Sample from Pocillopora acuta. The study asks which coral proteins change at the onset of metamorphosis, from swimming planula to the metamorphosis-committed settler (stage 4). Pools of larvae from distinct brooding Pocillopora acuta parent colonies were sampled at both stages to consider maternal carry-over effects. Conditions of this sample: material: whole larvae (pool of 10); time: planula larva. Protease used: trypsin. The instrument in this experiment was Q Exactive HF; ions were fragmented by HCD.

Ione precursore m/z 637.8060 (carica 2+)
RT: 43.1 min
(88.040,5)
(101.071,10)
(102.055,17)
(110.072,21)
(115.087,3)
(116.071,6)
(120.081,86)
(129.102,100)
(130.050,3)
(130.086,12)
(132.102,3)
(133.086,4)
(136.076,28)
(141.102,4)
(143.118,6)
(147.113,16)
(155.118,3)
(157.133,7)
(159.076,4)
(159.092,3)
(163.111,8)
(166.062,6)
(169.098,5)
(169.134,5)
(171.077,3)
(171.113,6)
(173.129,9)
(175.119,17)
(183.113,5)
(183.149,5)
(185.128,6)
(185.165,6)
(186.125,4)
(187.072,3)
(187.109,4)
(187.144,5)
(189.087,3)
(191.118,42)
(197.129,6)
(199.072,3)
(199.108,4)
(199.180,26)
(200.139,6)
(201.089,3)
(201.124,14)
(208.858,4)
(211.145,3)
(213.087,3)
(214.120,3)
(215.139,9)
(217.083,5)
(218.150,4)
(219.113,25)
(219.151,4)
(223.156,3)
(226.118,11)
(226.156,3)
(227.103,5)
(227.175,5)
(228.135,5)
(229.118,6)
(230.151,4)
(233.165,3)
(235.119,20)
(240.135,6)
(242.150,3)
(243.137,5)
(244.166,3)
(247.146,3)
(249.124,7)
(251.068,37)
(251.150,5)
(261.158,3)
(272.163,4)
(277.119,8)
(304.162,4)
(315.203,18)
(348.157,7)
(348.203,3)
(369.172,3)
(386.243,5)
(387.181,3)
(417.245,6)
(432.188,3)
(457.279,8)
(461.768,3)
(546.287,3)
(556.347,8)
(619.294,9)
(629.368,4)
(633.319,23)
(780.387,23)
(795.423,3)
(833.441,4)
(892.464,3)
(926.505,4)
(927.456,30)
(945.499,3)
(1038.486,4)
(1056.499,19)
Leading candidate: AFEFFSELER
Chance of being right: 99%
Next best: none in contention
Intensity explained: 32%; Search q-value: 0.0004; Observed mass: 1273.597 Da
Fragment ions: 120.081: imm F, 191.118: a2, 927.456: y7, 219.113: b2, 780.387: y6, 633.319: y5, 1056.499: y8, 102.055: imm E, 175.119: y1, 348.157: b3, 417.245: y3, 1038.486: y8-H2O, 304.162: y2, 546.287: y4